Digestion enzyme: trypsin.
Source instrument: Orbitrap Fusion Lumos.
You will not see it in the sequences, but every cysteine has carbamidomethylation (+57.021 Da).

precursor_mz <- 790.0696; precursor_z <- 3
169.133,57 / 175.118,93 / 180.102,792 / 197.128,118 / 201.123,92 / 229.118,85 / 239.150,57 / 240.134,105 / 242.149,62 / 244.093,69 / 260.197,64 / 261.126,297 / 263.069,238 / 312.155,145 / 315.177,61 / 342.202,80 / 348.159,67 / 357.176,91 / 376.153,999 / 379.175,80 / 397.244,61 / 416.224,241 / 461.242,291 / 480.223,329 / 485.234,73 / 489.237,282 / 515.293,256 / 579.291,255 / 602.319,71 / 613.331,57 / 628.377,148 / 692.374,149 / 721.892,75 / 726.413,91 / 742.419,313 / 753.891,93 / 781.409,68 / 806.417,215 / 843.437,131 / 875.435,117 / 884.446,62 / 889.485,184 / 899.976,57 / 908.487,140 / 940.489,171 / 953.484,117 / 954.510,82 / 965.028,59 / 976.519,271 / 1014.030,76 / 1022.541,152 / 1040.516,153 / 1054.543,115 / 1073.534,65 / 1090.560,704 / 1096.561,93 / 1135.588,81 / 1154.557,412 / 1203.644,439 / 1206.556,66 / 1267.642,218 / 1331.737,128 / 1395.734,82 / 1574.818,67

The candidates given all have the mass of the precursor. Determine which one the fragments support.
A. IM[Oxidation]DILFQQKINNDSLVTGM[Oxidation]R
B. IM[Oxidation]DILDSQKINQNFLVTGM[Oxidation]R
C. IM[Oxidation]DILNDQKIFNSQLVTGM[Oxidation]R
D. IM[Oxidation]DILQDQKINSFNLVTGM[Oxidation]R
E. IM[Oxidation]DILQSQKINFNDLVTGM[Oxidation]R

Best fit: D
Matched b and y fragment ions: 11 for A, 12 for B, 11 for C, 17 for D and 12 for E.

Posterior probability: 99%
Peak identities: 376.15: b3+ | 1090.56: y10-CH4SO+ | 1203.64: y11-CH4SO+ | 1154.56: y10+ | 480.22: y4+ | 742.42: y7-CH4SO+ | 261.13: b2+ | 461.24: a4+ | 489.24: b4+ | 976.52: y9-CH4SO+ | 515.29: y5-CH4SO+ | 579.29: y5+ | 416.22: y4-CH4SO+ | 1267.64: y11+ | 806.42: y7+ | 889.49: y8-CH4SO+ | 940.49: y16++ | 1040.52: y9+ | 1022.54: y18-CH4SO++ | 692.37: y6+ | 628.38: y6-CH4SO+ | 312.16: b3-CH4SO+ | 908.49: y16-CH4SO++ | 1331.74: y12-CH4SO+ | 197.13: b2-CH4SO+ | 953.48: y8+ | 875.44: y15-NH3++ | 1054.54: y18++ | 175.12: y1+ | 753.89: y13-NH3++ | 357.18: internal LQD | 1395.73: y12+ | 342.20: internal DIL | 379.18: y3+ | 485.23: internal LQDQ | 602.32: b5+ | 781.41: b7-CH4SO+ | 348.16: a3+ | 1574.82: y14-CH4SO+ | 315.18: y3-CH4SO+